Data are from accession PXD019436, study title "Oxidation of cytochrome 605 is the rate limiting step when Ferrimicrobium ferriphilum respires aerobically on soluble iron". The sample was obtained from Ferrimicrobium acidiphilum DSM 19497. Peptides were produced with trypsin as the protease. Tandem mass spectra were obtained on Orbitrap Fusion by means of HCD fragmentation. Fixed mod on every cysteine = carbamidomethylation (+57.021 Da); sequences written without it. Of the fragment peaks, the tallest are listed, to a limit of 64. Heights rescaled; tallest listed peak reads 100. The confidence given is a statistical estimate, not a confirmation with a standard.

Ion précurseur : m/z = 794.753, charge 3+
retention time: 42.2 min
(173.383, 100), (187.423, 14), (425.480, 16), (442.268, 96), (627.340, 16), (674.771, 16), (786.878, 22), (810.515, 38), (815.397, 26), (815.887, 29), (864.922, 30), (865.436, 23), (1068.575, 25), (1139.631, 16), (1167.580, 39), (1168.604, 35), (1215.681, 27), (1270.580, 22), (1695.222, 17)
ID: VPGSLPTDAESIFEEGVVIPPTK [0.60]; alternatively none of these [0.40]
Observed mass: 2381.237 Da
Identified fragments:
y4: 442.268
y8: 810.515
y10: 1068.575
b12: 1167.580
y11: 1215.681